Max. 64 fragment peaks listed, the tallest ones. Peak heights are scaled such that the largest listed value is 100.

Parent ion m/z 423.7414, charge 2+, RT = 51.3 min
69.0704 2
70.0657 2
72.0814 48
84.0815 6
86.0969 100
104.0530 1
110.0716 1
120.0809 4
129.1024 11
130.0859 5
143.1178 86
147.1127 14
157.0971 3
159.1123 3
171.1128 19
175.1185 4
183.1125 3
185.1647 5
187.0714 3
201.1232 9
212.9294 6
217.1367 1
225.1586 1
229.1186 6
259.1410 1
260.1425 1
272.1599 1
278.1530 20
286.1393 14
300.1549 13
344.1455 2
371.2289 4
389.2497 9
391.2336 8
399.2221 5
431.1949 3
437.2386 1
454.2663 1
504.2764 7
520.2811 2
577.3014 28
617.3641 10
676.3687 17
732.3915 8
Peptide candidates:
1) GLVGEIMK (0.99)
Molecular formula: C37H67N9O11S | Precursor mass error: +0.2 ppm | Cleavages seen: 6 of 7 | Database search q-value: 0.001 | Protein: Nucleoside diphosphate kinase (DPMN_116739, A0A9D4KPC5) | Residues: 21-28 | Measured neutral mass: 845.468 Da | Order not shown by the fragments: G1-L2
Assigned peaks: imm. V (72.0814) | imm. K-NH3 (84.0815) | imm. L/I (86.0969) | imm. M (104.0530) | y1-H2O (129.1024) | y1-NH3 (130.0859) | a2 (143.1178) | y1 (147.1127) | internal VG (157.0971) | b2 (171.1128) | internal GE (187.0714) | y2-H2O (260.1425) | y2 (278.1530) | internal VGE (286.1393) | internal GEI (300.1549) | y3 (391.2336) | internal LVGE (399.2221) | internal GEIM (431.1949) | y4 (520.2811) | y5 (577.3014) | y6 (676.3687)

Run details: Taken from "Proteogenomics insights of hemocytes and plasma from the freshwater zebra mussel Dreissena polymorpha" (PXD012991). Sample origin: Dreissena polymorpha. Peptides were produced with trypsin as the protease. Analysis was carried out on Q Exactive.